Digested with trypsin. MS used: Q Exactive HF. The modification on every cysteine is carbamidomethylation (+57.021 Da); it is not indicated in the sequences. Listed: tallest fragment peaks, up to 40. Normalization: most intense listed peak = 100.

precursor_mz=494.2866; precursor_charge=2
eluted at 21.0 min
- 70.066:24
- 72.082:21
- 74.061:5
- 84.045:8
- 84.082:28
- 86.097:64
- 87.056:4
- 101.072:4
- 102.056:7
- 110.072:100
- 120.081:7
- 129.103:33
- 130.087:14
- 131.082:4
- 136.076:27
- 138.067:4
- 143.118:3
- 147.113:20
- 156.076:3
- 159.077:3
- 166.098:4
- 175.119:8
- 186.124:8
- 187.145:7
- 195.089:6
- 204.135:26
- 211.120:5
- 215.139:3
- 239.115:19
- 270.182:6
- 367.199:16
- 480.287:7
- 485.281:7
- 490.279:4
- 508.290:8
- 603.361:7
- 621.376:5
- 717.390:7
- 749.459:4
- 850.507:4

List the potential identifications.
- THGLVLYGK (confidence 0.95)

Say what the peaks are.
72.082 is imm(V); 74.061 is a1; 84.082 is imm(K-17); 86.097 is imm(L/I); 110.072 is imm(H); 129.103 is y1-18; 130.087 is y1-17; 136.076 is imm(Y); 147.113 is y1; 186.124 is y2-18; 195.089 is int. HG; 204.135 is y2; 211.120 is a2; 239.115 is b2; 270.182 is int. GLV; 367.199 is y3; 480.287 is y4; 485.281 is precursor-18(2+); 490.279 is b5-18; 508.290 is b5; 603.361 is b6-18; 621.376 is b6; 749.459 is y7

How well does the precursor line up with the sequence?
Since the calculated m/z is 494.2847, the error works out to +3.8 ppm.

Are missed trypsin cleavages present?
None were missed.